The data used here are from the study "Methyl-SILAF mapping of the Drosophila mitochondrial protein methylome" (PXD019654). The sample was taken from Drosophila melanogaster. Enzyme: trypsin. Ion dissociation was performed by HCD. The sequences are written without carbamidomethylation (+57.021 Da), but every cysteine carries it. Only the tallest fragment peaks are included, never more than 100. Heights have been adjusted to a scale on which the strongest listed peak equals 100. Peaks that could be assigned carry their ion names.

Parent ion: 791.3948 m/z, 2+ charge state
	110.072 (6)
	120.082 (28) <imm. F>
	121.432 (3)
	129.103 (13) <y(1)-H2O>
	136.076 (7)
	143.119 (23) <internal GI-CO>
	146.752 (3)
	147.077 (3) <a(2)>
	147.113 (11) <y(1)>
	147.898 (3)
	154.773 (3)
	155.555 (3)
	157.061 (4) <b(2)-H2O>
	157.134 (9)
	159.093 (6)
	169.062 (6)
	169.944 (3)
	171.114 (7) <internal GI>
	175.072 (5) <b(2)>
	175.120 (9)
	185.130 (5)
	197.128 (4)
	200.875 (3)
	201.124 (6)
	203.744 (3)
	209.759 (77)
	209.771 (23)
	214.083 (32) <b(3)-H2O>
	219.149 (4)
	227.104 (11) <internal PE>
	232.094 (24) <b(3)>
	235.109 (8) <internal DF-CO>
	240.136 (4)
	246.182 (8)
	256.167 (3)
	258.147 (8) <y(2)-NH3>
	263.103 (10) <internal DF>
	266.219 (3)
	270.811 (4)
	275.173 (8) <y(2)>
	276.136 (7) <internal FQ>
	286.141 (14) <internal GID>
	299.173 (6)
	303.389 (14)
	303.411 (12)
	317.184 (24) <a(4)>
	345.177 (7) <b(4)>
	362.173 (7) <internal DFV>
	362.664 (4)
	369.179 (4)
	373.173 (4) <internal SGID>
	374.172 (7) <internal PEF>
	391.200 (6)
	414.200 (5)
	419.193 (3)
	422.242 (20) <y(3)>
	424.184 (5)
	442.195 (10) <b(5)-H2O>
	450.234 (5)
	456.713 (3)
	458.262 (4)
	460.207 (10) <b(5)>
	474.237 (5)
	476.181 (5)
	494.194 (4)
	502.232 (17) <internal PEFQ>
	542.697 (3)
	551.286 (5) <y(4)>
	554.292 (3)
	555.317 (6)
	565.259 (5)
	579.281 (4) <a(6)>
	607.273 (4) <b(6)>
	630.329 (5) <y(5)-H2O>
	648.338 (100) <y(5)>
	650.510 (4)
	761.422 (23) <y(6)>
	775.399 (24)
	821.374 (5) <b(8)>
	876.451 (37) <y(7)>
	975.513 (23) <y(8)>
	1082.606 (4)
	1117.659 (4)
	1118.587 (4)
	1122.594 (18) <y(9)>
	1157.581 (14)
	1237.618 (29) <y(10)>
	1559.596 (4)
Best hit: SSGIDFVDIPEFQK
Conf.: 99%
Monoisotopic mass: 1580.7722 Da | Backbone bonds with an ion: 12 of 13 | Source protein: Glyoxylate reductase/hydroxypyruvate reductase (CCG31673, Q9VII9) | Residues: 82-95 | Species: Drosophila melanogaster | Measured neutral mass: 1580.775 Da | Peptide ends: one end was not made by the enzyme | Residues whose order the peaks leave open: none